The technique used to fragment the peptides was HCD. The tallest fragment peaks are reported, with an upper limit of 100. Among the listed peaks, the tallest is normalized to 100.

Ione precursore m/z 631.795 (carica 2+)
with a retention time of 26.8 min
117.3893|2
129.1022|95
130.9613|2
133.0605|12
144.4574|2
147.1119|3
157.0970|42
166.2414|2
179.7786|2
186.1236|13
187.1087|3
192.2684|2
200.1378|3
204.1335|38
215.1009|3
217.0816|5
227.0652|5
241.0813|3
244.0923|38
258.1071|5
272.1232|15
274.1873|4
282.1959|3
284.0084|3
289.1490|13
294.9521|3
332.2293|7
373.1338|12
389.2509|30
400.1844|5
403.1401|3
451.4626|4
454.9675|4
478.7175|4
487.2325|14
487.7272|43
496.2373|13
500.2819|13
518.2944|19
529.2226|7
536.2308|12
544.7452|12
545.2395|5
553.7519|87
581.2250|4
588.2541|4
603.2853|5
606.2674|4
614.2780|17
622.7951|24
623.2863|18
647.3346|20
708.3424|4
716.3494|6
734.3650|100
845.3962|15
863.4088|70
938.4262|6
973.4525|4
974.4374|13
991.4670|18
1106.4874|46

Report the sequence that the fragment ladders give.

The precursor m/z of 631.795 at charge 2+ translates to a neutral mass of 1261.575 Da.

The y ladder begins at 19.018 (water plus a proton) and is read from the C-terminus:
y1 147.1119: +128.0941 = K
y2 204.1335: +57.0216 = G
y3 332.2293: +128.0958 = K
y4 389.2509: +57.0216 = G
y5 518.2944: +129.0435 = E
y6 647.3346: +129.0402 = E
y7 734.3650: +87.0304 = S
y8 863.4088: +129.0438 = E
y9 991.4670: +128.0582 = Q
y10 1106.4874: +115.0204 = D
Delta mass, final y ion to intact peptide (MH+): 156.10 = maybe R, or G + V; order not shown

Stepping through the b ions from the N-terminus, beginning from a proton (1.007):
b? 157.0970: +156.0897 = maybe R, or G + V; order not shown
b? 272.1232: +115.0262 = D
b? 400.1844: +128.0612 = Q
b? 529.2226: +129.0382 = E

Result: <156.0897>DQESEEGKGK, incomplete where a mass is shown.

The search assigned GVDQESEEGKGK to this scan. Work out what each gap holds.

- GV: calculated 156.090, observed 156.0897
Calculated mass 1261.579 Da; observed 1261.575 Da.

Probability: 99%
Fragment assignments:
129.1022	a2
147.1119	y1
157.0970	b2
186.1236	y2-H2O
187.1087	y2-NH3
204.1335	y2
215.1009	internal-VD
217.0816	internal-ES
244.0923	internal-DQ
258.1071	internal-QE
272.1232	b3
332.2293	y3
373.1338	internal-DQE
389.2509	y4
400.1844	b4
487.2325	y9-H2O²⁺
487.7272	y9-NH3²⁺
496.2373	y9²⁺
500.2819	y5-H2O
518.2944	y5
529.2226	b5
544.7452	y10-H2O²⁺
545.2395	y10-NH3²⁺
553.7519	y10²⁺
603.2853	y11²⁺
622.7951	parent-H2O²⁺
623.2863	parent-NH3²⁺
647.3346	y6
716.3494	y7-H2O
734.3650	y7
845.3962	y8-H2O
863.4088	y8
973.4525	y9-H2O
974.4374	y9-NH3
991.4670	y9
1106.4874	y10